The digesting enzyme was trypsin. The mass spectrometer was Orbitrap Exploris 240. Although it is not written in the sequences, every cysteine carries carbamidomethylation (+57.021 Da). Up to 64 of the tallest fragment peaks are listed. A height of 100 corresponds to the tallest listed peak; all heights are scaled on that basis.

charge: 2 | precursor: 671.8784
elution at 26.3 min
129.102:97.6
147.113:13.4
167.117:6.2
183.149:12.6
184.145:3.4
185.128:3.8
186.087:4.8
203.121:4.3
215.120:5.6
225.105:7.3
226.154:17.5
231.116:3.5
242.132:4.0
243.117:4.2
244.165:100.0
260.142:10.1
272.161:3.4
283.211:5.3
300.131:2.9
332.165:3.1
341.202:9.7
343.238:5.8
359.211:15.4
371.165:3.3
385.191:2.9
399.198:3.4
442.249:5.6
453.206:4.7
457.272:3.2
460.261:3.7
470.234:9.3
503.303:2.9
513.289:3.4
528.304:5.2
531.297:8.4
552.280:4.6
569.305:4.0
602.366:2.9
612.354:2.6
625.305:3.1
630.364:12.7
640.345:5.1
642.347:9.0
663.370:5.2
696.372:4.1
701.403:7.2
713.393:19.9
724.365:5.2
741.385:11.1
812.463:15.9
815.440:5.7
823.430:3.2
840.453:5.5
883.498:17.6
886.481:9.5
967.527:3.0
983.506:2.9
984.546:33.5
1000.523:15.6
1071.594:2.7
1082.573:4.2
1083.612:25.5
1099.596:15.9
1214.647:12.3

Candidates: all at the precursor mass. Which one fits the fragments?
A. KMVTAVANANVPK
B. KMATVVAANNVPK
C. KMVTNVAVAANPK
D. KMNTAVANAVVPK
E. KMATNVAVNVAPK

Option A. The number of matched b and y ions is 23 for A, 16 for B, 11 for C, 8 for D and 8 for E.

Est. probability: 99%
Ions assigned:
m/z 129.102: y1-H2O
m/z 147.113: y1
m/z 186.087: int. AN
m/z 203.121: int. MV-CO
m/z 226.154: y2-H2O
m/z 231.116: int. MV
m/z 242.132: b2-H2O
m/z 243.117: b2-NH3
m/z 244.165: y2
m/z 260.142: b2
m/z 272.161: int. VTA
m/z 300.131: int. NAN
m/z 332.165: int. MVT
m/z 341.202: b3-H2O
m/z 343.238: y3
m/z 359.211: b3
m/z 371.165: int. ANAN
m/z 399.198: int. NANV
m/z 442.249: y9++
m/z 457.272: y4
m/z 460.261: b4
m/z 503.303: a5
m/z 513.289: b5-H2O
m/z 528.304: y5
m/z 531.297: b5
m/z 602.366: a6
m/z 612.354: b6-H2O
m/z 630.364: b6
m/z 642.347: y6
m/z 663.370: precursor-NH3++
m/z 696.372: y7-NH3
m/z 701.403: b7
m/z 713.393: y7
m/z 812.463: y8
m/z 815.440: b8
m/z 883.498: y9
m/z 886.481: b9
m/z 967.527: y10-NH3
m/z 983.506: b10-NH3
m/z 984.546: y10
m/z 1000.523: b10
m/z 1071.594: a11
m/z 1082.573: b11-NH3
m/z 1083.612: y11
m/z 1099.596: b11
m/z 1214.647: y12